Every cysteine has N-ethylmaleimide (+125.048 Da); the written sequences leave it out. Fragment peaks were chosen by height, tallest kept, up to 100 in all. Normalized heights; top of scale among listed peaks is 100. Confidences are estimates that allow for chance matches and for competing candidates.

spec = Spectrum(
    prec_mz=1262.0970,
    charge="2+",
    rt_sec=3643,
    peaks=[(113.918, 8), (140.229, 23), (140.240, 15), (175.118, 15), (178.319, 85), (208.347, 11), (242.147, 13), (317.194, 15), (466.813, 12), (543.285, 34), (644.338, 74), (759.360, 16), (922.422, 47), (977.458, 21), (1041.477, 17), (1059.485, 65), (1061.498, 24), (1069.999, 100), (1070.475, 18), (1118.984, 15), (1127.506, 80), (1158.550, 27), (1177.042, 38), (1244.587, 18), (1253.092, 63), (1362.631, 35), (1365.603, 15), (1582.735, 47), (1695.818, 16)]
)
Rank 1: VAVDGQGNSLGYGFVHYDTPEAAR [99%]
PTMs: none
Error: -1.3 ppm
Intensity explained: 77%
Cleavages seen: 16 of 23
Precursor neutral mass: 2522.179 Da
Peak assignments: {"y20^2": 1070.00, "y21^2": 1127.51, "y6": 644.34, "y9": 1059.49, "p-H2O^2": 1253.09, "y8": 922.42, "y14": 1582.74, "y22^2": 1177.04, "y12": 1362.63, "y5": 543.29, "y10": 1158.55, "y20-NH3^2": 1061.50, "y18^2": 977.46, "y19^2": 1041.48, "y15": 1695.82, "y7": 759.36, "y3": 317.19, "y21-NH3^2": 1118.98, "y1": 175.12}

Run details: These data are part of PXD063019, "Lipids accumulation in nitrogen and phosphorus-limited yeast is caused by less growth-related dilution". The study covers Yarrowia lipolytica and Rhodotorula toruloides. Experimental condition: strain: IFO0880; material: cells; method: label-free data-dependent acquisition, Orbitrap Fusion Lumos. The proteins underwent trypsin digestion. Fragmented by HCD.